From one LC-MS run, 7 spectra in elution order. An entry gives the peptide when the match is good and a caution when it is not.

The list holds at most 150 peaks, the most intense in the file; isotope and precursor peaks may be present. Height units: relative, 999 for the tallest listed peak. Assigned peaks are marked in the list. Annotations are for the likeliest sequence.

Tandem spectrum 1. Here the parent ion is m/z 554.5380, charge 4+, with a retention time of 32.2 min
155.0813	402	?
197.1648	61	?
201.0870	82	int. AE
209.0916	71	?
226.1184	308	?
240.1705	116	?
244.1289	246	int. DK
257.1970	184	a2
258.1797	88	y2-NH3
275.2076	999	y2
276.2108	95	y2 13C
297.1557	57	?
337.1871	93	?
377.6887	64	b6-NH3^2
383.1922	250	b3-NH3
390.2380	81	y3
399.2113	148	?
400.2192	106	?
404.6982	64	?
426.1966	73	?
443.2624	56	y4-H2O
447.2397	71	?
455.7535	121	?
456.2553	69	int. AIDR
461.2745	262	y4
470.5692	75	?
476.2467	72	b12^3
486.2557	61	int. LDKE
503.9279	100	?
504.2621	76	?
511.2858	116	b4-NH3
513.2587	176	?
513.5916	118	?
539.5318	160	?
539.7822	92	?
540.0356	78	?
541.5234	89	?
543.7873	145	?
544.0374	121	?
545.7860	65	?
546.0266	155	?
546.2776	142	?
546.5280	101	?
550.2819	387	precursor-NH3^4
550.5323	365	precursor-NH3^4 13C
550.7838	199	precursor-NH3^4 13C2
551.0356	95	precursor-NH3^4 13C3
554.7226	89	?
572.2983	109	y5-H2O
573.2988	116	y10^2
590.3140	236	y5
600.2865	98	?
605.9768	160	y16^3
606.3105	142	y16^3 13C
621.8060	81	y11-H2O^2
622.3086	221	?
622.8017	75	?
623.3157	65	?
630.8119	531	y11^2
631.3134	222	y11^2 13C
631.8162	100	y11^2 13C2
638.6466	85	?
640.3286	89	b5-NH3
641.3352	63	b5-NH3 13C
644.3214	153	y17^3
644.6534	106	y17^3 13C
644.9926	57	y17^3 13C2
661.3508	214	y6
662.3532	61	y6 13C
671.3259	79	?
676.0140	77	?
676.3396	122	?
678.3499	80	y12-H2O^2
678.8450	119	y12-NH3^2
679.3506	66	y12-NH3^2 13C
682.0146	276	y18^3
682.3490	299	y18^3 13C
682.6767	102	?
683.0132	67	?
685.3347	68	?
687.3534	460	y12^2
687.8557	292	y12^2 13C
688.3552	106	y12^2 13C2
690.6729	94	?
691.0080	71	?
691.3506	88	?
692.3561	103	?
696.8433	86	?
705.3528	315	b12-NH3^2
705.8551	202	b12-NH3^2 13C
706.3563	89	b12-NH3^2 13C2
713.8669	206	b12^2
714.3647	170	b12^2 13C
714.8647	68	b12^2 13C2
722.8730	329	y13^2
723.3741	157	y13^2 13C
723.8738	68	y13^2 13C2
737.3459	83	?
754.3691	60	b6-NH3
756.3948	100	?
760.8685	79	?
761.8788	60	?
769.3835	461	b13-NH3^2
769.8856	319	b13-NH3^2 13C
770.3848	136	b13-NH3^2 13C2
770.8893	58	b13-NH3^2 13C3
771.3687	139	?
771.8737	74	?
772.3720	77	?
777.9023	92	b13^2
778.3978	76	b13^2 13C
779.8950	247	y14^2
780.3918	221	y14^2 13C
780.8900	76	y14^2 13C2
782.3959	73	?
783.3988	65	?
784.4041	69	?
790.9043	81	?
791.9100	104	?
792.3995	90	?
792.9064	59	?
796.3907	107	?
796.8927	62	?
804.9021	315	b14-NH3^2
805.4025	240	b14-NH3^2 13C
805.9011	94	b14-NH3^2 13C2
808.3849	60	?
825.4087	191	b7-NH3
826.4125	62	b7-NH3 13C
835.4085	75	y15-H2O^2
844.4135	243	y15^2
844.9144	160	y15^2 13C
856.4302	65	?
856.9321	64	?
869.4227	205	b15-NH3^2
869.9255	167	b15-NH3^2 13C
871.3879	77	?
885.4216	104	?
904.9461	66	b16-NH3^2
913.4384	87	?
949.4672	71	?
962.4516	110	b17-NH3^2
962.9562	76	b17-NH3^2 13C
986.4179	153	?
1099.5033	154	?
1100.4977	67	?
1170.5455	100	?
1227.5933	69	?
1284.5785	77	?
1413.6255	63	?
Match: (+43.01)-KLDKENAIDRAEQAEADKK
Confidence in the match: 0.50
Next best: (+43.01)-KLDKENALDRAEQAEADKK - 0.50
The I/L forms fit the peaks equally well.

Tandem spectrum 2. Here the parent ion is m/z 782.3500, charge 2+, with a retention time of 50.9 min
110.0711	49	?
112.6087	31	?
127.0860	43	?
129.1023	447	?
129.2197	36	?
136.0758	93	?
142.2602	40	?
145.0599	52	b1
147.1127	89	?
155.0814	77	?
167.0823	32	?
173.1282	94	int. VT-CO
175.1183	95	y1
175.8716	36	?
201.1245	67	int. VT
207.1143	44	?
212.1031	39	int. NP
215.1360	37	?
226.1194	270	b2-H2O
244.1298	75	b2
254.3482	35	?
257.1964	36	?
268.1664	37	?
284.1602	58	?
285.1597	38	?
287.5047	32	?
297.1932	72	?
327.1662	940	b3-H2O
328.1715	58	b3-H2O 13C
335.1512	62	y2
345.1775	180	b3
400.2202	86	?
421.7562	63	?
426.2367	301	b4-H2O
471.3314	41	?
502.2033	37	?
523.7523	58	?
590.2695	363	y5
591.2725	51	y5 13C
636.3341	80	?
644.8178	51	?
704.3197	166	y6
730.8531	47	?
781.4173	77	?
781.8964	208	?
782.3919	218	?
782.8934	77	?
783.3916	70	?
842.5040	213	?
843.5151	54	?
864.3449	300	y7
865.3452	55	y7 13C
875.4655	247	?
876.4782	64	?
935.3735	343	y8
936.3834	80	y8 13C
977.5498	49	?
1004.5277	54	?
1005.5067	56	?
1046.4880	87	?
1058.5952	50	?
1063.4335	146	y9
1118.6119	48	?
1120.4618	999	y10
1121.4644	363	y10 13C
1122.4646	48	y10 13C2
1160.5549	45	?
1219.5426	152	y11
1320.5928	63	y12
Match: (+43.01)-TVTVGQAC(+57.02)NPSAC(+57.02)R
Confidence in the match: 0.90
Formula: C60H102N22O23S2
Theoretical neutral mass: 1562.6930 Da
Precursor error: -4.8 ppm
Explained intensity: 61%
Protein's organism: Homo sapiens

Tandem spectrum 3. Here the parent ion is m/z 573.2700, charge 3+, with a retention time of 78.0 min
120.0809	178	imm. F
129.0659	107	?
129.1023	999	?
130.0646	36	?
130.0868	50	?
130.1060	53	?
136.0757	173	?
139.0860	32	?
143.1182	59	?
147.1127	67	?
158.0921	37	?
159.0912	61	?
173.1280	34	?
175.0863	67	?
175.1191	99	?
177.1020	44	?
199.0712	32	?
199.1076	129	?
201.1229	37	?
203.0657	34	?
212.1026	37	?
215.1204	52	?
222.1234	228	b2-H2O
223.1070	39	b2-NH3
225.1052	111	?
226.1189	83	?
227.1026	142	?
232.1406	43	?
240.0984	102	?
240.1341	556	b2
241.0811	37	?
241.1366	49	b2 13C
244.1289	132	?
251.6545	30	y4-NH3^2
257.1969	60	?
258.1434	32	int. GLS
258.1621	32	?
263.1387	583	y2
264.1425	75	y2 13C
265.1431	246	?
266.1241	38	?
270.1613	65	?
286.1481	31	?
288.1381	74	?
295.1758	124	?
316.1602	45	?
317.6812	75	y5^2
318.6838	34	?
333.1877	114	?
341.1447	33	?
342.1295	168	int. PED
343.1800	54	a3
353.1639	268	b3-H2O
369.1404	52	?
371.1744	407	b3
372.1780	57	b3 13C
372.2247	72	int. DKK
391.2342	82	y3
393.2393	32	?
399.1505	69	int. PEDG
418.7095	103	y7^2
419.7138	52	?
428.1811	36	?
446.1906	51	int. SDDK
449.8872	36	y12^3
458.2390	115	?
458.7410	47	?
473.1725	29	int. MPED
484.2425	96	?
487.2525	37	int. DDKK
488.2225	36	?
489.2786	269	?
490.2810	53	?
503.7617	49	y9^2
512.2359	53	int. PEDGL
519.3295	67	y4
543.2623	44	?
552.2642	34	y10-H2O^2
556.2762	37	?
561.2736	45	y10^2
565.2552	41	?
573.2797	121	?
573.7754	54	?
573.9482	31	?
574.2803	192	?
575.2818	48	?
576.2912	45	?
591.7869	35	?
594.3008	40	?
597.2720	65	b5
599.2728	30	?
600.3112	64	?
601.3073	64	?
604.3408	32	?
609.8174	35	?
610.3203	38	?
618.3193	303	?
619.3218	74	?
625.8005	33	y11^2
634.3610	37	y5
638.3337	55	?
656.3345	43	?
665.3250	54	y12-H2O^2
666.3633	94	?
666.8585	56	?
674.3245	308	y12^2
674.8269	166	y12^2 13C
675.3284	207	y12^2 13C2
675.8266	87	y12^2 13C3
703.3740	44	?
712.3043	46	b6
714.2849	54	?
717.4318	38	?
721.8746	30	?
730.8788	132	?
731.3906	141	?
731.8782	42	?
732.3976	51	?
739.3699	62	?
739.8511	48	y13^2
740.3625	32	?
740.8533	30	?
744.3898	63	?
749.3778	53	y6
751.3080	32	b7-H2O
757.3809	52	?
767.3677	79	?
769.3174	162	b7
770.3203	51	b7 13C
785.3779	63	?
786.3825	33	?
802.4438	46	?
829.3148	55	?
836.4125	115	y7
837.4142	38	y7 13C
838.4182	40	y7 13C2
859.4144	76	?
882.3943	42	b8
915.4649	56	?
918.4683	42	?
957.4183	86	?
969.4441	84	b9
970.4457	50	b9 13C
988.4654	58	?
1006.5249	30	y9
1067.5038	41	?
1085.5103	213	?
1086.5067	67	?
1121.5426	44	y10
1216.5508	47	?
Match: (-17.03)-QKMPEDGLSDDKKPF
Confidence in the match: 0.90
Formula: C75H116N18O26S
Theoretical neutral mass: 1716.8029 Da
Precursor error: -8.6 ppm
Explained intensity: 40%
Protein's organism: Homo sapiens

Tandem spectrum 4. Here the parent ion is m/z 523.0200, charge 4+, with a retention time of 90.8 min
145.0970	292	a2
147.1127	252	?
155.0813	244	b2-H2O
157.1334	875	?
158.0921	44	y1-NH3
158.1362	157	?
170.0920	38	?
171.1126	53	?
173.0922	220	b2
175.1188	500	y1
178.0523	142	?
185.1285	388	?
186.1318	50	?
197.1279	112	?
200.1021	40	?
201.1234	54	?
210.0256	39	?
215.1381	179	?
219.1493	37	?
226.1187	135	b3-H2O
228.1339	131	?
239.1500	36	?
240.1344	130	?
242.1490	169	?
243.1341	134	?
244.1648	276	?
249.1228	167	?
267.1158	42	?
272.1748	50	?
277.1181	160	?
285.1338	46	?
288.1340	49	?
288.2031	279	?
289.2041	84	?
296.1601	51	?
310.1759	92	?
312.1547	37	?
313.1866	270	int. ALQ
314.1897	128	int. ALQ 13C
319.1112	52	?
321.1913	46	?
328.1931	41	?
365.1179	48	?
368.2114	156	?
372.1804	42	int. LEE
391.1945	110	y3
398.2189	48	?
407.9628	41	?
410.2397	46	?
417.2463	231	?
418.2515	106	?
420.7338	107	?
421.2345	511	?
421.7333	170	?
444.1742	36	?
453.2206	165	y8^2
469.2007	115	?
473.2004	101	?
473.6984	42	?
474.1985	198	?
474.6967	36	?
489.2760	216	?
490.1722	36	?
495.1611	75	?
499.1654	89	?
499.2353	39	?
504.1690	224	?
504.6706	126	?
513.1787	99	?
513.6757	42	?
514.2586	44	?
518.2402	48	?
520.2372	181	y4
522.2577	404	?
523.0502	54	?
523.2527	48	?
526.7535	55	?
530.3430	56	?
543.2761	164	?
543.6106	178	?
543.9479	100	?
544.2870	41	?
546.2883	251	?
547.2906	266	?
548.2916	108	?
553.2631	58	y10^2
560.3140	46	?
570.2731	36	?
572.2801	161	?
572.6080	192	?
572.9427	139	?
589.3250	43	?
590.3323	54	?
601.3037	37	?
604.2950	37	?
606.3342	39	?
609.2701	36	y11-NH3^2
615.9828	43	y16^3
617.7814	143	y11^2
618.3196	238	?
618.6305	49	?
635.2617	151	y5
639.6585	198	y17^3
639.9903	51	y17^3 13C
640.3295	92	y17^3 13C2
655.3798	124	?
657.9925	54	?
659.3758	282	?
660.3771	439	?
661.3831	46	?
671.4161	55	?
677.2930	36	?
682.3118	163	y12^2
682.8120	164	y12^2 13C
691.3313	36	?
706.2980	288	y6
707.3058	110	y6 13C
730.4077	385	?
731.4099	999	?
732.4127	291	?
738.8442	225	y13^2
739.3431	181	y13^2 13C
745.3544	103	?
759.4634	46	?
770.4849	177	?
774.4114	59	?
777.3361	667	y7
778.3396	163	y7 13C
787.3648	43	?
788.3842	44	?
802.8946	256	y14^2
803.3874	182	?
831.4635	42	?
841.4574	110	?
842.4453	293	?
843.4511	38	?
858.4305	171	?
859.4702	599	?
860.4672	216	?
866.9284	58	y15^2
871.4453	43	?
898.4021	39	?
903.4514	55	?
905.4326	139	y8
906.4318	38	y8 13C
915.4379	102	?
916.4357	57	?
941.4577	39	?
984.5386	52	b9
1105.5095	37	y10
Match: ATALQKLEEAEKAADESER
Confidence in the match: 0.90
Formula: C86H145N25O35
Theoretical neutral mass: 2088.0335 Da
Precursor error: +8.3 ppm
Explained intensity: 27%

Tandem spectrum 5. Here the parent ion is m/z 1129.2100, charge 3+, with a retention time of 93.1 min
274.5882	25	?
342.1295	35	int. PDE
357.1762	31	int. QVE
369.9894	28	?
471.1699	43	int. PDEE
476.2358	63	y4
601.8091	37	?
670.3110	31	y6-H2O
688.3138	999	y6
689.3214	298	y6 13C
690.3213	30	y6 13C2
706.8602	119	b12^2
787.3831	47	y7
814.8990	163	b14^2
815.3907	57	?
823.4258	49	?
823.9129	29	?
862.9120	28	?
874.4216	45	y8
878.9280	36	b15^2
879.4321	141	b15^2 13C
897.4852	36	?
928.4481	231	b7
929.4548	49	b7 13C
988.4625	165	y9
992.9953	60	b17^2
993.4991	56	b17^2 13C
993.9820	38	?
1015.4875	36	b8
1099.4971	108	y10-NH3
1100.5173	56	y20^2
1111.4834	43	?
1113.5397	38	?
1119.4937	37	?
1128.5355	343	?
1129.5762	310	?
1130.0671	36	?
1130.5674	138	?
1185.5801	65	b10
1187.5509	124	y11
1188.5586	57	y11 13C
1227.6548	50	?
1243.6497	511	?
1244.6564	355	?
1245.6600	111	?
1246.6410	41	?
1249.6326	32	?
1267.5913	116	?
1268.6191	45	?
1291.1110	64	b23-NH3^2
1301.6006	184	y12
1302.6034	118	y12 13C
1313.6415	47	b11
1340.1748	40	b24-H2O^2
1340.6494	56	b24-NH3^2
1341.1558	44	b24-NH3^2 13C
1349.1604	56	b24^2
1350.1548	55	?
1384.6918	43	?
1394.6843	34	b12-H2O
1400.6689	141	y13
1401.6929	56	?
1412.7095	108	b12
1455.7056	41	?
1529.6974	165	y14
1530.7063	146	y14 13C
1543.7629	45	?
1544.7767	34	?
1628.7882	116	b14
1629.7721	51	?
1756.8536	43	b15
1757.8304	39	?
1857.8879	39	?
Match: RQKQEEESLGQVTDQVEVNAQNSVPDEEAK as its M+1 isotope
Confidence in the match: 0.85
Next best: RQKQEEESLGQVTDQVEVN(+0.98)AQNSVPDEEAK - 0.05
Formula: C138H226N42O57
Theoretical neutral mass: 3383.6077 Da
Explained intensity: 60%
Protein's organism: Homo sapiens

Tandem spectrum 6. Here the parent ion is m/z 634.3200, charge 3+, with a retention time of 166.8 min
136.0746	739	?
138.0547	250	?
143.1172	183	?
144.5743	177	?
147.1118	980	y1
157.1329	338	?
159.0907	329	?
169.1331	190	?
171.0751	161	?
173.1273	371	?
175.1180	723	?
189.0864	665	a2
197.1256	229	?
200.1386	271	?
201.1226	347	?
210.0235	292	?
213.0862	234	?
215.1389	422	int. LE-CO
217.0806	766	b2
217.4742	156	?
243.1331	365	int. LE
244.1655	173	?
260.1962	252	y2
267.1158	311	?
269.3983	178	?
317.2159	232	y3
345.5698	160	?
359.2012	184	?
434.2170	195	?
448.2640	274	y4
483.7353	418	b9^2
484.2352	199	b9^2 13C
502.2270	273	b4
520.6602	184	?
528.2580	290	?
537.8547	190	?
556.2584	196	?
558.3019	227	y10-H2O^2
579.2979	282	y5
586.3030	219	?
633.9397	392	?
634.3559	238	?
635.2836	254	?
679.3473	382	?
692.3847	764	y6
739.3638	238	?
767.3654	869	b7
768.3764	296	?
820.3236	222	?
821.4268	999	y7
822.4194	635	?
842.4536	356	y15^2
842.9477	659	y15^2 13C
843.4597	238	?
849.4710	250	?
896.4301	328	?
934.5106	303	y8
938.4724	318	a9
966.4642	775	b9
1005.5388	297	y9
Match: SEERPPAQALEIMMGLK as its M+1 isotope
Confidence in the match: 0.90
Formula: C81H138N22O26S2
Theoretical neutral mass: 1898.9594 Da
Explained intensity: 50%
Protein's organism: Homo sapiens

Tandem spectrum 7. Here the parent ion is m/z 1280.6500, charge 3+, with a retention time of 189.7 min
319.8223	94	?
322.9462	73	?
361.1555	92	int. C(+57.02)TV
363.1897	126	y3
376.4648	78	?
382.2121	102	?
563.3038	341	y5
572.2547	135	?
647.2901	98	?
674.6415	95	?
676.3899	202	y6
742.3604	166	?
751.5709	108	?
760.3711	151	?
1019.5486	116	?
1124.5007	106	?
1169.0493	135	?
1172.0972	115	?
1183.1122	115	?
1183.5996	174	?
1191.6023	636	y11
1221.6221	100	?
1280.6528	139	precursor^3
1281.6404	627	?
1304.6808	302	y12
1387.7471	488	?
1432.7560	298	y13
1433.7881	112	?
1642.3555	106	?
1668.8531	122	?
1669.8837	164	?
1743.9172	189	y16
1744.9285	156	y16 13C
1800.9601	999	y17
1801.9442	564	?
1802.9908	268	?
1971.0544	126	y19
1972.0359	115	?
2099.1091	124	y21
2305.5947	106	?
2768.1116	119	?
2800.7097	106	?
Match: TGDASKC(+57.02)TVTVSIGGHGLGAGIGPTIQIGEETVITVDTK
Confidence in the match: 0.90
Formula: C163H275N45O59S
Theoretical neutral mass: 3838.9622 Da
Precursor error: -8.9 ppm
Explained intensity: 43%
Protein's organism: Homo sapiens

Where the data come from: Material from Homo sapiens was analysed. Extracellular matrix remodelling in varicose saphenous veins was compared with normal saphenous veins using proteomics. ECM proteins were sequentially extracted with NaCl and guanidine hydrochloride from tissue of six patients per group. Sequential extraction of vein tissue: 0.5 M NaCl, 0.08% SDS, 4 M guanidine hydrochloride; in-solution tryptic digest; nanoLC-MS/MS on Q Exactive Plus, data-dependent acquisition. Conditions of this sample: material: saphenous vein tissue; clinical group: varicose vein; extract: 4 M guanidine hydrochloride extract. The fragments were produced by HCD.